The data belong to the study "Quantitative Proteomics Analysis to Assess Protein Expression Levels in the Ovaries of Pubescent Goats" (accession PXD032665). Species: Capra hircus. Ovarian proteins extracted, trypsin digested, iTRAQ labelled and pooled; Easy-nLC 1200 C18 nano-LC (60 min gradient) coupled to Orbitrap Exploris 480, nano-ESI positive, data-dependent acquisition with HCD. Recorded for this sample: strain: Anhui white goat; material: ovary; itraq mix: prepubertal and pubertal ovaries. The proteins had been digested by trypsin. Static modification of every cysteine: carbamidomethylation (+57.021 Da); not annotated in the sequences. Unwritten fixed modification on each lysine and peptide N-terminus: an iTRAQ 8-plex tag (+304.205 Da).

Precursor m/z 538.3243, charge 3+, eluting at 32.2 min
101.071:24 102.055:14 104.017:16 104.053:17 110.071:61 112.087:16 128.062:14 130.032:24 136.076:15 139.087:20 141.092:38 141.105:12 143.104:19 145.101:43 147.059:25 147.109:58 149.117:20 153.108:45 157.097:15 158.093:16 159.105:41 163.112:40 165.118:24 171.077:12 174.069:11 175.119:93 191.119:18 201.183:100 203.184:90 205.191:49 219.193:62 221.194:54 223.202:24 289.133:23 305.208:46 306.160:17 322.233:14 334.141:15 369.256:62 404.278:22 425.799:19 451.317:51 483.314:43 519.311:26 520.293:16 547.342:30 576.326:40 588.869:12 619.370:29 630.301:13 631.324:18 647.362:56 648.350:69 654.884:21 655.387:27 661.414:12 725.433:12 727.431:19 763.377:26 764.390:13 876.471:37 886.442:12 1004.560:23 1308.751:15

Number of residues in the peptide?
Number of residues: 8.

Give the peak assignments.
Q immonium at 101.071, M immonium at 104.053, R-NH3 immonium at 112.087, y(1)-NH3 at 158.093, y(1) at 175.119, y(2)-NH3 at 289.133, y(2) at 306.160, b(1)^2 at 369.256, b(2)^2 at 425.799, b(3)^2 at 483.314, y(4) at 520.293, b(4)^2 at 547.342, b(5)-H2O^2 at 588.869, y(5)-NH3 at 631.324, y(5) at 648.350, y(6) at 763.377, y(7) at 876.471

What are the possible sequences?
KLDQTIMR
Reliability: near certain, 99%

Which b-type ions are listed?
b1, b2, b3 and b4.

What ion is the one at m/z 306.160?
m/z 306.160 = y(2); the last 2 residues (MR), charge 1+.